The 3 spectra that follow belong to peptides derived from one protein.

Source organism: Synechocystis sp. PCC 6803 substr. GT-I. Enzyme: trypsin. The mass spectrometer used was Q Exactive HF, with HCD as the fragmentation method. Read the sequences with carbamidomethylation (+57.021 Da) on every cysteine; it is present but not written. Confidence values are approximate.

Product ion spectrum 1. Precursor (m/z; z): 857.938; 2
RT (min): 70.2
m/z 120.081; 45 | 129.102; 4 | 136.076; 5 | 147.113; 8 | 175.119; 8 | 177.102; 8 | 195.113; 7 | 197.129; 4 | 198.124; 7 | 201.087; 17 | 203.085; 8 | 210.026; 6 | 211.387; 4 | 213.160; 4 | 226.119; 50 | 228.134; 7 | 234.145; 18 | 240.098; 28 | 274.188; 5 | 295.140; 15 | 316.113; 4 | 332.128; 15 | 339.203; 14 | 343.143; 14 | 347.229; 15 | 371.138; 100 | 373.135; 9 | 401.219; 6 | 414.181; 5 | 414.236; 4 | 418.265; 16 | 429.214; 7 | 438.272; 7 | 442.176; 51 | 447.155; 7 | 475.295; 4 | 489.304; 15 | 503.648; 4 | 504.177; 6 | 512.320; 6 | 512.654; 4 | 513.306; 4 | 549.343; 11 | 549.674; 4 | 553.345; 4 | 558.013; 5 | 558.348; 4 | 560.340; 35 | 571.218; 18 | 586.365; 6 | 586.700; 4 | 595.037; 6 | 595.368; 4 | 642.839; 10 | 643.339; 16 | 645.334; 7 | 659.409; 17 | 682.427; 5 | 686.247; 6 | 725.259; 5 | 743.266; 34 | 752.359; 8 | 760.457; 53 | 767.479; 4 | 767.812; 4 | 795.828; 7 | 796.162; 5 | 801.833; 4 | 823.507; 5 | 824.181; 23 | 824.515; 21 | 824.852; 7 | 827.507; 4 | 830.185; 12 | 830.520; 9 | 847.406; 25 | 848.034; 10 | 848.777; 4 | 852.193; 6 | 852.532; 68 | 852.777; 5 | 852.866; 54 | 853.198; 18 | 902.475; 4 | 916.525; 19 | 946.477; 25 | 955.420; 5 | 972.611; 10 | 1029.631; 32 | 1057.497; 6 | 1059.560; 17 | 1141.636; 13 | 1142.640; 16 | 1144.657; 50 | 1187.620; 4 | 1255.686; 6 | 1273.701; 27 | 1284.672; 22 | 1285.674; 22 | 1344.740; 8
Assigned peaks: y1-18 = 129.102 | y1 = 147.113 | internal AE = 201.087 | internal MA = 203.085 | internal LV = 213.160 | y2 = 234.145 | b2 = 240.098 | internal AED = 316.113 | internal MAE = 332.128 | a3 = 343.143 | y3 = 347.229 | b3 = 371.138 | internal AEDG = 373.135 | a4 = 414.181 | y4 = 418.265 | b4 = 442.176 | internal MAED = 447.155 | y5 = 489.304 | y6 = 560.340 | b5 = 571.218 | y7 = 659.409 | b6 = 686.247 | b7-18 = 725.259 | b7 = 743.266 | y8 = 760.457 | b9 = 955.420 | y10 = 972.611 | y11 = 1029.631 | y12 = 1144.657 | y13-18 = 1255.686 | y13 = 1273.701 | y14 = 1344.740
First choice: [Gln->pyro-Glu]-QQMAEDGLVTVAAALSK (99%)

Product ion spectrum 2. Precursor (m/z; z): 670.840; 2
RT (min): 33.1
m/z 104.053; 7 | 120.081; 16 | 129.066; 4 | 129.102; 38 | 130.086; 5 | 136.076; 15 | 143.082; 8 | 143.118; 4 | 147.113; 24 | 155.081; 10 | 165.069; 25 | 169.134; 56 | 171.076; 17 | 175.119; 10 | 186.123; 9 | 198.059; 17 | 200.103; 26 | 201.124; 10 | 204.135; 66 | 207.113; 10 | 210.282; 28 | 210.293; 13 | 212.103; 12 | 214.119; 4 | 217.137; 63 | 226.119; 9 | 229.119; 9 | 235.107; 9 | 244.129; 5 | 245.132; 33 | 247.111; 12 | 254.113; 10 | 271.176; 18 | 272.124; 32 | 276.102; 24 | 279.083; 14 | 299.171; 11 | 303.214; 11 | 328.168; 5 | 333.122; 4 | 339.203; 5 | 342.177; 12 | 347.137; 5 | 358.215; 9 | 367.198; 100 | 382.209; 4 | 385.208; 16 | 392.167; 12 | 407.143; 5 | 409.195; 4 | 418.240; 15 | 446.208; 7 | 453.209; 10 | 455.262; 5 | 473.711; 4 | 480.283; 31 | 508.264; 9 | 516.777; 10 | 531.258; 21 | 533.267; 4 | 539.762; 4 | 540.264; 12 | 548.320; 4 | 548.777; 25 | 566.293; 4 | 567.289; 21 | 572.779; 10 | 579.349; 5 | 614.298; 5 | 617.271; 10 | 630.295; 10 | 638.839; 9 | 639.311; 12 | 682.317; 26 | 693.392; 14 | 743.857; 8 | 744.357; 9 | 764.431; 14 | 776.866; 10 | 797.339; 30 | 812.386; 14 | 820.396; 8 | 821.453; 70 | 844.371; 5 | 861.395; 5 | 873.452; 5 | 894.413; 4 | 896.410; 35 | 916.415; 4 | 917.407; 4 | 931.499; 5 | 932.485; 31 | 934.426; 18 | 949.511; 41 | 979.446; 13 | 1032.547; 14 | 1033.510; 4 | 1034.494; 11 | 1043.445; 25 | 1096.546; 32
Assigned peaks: immonium M = 104.053 | y1-18 = 129.102 | y1-17 = 130.086 | immonium Y = 136.076 | y1 = 147.113 | y2-18 = 186.123 | y2 = 204.135 | a2 = 217.137 | b2 = 245.132 | b3-64 = 328.168 | internal M[Oxidation]QG = 333.122 | internal GANV = 342.177 | y3 = 367.198 | b3 = 392.167 | internal MM[Oxidation]Q = 407.143 | y4 = 480.283 | y10-64^2 = 516.777 | y10-17^2 = 540.264 | y10^2 = 548.777 | y5 = 579.349 | y11^2 = 614.298 | precursor-64^2 = 638.839 | y6 = 693.392 | y7 = 764.431 | y8 = 821.453 | b8-17 = 844.371 | b8 = 861.395 | y9-17 = 932.485 | y9 = 949.511 | y10-64 = 1032.547 | y10 = 1096.546
First choice: LMM[Oxidation]QGANVIYGK (99%)

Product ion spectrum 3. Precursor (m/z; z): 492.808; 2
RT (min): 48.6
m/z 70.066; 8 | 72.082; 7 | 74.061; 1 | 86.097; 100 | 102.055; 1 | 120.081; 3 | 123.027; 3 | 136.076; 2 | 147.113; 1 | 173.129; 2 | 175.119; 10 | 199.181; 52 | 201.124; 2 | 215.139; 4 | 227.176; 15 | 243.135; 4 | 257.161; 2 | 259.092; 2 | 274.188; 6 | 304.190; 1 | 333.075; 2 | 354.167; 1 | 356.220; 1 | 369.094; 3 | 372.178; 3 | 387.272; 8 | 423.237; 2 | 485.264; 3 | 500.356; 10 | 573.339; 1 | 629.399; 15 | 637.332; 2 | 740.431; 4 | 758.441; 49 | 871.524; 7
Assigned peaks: immonium V = 72.082 | immonium L/I = 86.097 | immonium E = 102.055 | y1 = 175.119 | a2 = 199.181 | internal LE-28 = 215.139 | b2 = 227.176 | internal LE = 243.135 | y2-17 = 257.161 | internal EE = 259.092 | y2 = 274.188 | internal LEE-18 = 354.167 | b3 = 356.220 | internal LEE = 372.178 | y3 = 387.272 | b4 = 485.264 | y4 = 500.356 | y5 = 629.399 | y6-18 = 740.431 | y6 = 758.441 | y7 = 871.524
First choice: LLEELIVR (99%)

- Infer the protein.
  Ribonuclease J (rnj, P54123).

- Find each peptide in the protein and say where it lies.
  LMMQGANVIYGK (352-363), QQMAEDGLVTVAAALSK (461-477), LLEELIVR (500-507).

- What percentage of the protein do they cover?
  The coverage comes to 37 of 640 residues, or 6%.